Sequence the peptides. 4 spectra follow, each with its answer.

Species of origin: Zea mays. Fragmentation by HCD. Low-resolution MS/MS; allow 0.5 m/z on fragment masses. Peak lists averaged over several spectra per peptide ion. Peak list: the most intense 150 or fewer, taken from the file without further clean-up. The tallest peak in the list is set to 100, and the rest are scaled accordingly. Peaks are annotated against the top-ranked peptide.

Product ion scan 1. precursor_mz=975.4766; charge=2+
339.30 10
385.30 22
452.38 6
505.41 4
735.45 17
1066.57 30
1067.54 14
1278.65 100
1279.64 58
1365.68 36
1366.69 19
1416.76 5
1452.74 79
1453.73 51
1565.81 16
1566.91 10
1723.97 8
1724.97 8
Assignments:
735.45 → y5
1066.57 → y8 +TVM
1278.65 → y10 +PD
1365.68 → y11 +S
1452.74 → y12 +S
1565.81 → y13 +I
1723.97 → y15 +GT
385.30 → b4
1067.54 → y8 iso1
1279.64 → y10 iso1
1366.69 → y11 iso1
1453.73 → y12 iso1
1566.91 → y13 iso1
1724.97 → y15 iso1
Rank 1: ILGTISSPDTVMWC(cam)DVR (prob. 90%)
Modified residues: carbamidomethylation on C14
Molecular formula: C84H136N22O27S2
Order taken from the database: G3-T4, P8-D9, T10-M12, W13-R17

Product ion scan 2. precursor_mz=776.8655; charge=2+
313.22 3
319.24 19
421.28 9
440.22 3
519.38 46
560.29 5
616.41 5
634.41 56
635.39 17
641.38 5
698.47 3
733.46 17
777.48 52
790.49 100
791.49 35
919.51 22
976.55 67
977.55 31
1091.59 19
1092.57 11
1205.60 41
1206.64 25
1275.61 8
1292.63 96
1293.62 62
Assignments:
319.24 → y3 +GSR
519.38 → y5 +VT
733.46 → y7 +VD
790.49 → y8 +G
976.55 → y10 +GE
1091.59 → y11 +D
1205.60 → y13 +GG
1292.63 → y14 +S
1275.61 → y14-NH3
560.29 → b6-NH3
634.41 → y6 or b7
919.51 → y9 or b10
791.49 → y8 iso1
977.55 → y10 iso1
1092.57 → y11 iso1
1206.64 → y13 iso1
1293.62 → y14 iso1
Rank 1: FLSGGDGEGVDVTGSR (prob. 99%)
Modified residues: none
Molecular formula: C64H101N19O26
Order taken from the database: F1-L2, G7-E8, V10-D11, V12-T13, G14-R16

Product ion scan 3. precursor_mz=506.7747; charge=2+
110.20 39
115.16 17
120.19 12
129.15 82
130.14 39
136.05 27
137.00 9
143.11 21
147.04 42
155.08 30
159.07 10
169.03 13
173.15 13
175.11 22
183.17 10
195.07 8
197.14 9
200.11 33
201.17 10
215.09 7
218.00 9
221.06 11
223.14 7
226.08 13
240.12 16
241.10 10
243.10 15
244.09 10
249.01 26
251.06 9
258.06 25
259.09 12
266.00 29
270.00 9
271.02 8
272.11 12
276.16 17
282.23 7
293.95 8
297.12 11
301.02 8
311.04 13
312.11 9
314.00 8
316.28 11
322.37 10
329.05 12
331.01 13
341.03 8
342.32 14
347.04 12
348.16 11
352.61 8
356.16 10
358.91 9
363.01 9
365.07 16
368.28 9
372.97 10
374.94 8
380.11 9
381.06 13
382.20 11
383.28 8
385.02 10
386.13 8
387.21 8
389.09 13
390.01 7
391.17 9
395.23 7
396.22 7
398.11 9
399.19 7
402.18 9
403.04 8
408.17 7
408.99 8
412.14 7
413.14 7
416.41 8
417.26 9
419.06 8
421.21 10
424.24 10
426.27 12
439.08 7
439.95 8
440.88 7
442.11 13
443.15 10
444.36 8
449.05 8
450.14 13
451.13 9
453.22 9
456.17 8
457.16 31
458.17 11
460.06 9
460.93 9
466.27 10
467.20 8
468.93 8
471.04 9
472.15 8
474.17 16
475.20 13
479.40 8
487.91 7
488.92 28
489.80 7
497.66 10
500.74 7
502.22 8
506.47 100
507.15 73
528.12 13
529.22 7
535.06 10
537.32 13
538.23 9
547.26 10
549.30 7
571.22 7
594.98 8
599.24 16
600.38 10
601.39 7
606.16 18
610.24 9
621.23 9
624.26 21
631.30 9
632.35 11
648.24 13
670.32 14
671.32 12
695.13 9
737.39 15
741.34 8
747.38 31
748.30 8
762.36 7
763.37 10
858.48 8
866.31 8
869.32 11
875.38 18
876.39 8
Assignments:
147.04 → y1 +K
276.16 → y2 +E
547.26 → y5 +SAL
648.24 → y6 +T
747.38 → y7 +V
875.38 → y8 +Q
266.00 → b2 +HQ
365.07 → b3 +V
466.27 → b4 +T
624.26 → b6 +SA
737.39 → b7 +L
866.31 → b8 +E
129.15 → y1-H2O
258.06 → y2-H2O
249.01 → b2-NH3
748.30 → y7 iso1
876.39 → y8 iso1
Rank 1: HQVTSALEK (prob. 99%)
Modified residues: none
Molecular formula: C43H73N13O15
Order taken from the database: S5-A6

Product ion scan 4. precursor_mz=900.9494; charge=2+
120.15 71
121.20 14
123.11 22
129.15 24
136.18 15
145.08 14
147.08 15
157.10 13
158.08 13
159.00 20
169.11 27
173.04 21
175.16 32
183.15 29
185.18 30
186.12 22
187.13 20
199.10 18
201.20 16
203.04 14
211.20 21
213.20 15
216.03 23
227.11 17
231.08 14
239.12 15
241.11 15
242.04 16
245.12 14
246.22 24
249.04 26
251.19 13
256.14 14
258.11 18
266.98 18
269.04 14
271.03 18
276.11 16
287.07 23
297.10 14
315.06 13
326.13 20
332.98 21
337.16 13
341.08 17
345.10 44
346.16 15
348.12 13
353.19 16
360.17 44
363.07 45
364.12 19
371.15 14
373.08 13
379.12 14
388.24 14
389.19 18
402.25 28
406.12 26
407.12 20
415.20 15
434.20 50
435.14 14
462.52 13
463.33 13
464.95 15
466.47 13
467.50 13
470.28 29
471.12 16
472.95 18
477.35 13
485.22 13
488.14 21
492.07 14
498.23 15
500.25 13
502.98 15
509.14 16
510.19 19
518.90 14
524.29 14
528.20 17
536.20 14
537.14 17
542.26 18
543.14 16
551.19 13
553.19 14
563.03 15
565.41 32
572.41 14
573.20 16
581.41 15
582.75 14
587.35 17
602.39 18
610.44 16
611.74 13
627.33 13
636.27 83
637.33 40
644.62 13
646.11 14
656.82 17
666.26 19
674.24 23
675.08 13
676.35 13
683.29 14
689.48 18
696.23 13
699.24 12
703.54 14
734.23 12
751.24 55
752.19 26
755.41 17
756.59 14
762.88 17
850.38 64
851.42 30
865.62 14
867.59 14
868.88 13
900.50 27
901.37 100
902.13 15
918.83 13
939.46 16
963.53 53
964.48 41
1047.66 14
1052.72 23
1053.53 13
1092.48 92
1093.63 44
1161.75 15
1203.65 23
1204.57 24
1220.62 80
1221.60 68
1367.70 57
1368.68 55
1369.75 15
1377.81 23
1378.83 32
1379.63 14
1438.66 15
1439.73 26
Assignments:
175.16 → y1 +R
246.22 → y2 +A
345.10 → y3 +V
402.25 → y4 +G
565.41 → y5 +Y
636.27 → y6 +A
751.24 → y7 +D
850.38 → y8 +V
963.53 → y9 +I
1092.48 → y10 +E
1220.62 → y11 +Q
1367.70 → y12 +F
249.04 → b2 +FT
363.07 → b3 +N
434.20 → b4 +A
581.41 → b5 +F
157.10 → y1-H2O
231.08 → b2-H2O
406.12 → a4
553.19 → a5
1438.66 → y13 or b13-H2O
136.18 → immonium Y
435.14 → b4 iso1
637.33 → y6 iso1
752.19 → y7 iso1
851.42 → y8 iso1
964.48 → y9 iso1
1093.63 → y10 iso1
1221.60 → y11 iso1
1368.68 → y12 iso1
Rank 1: FTNAFQEIVDAYGVAR (prob. 99%)
Modified residues: none
Molecular formula: C82H121N21O25
Order taken from the database: F1-T2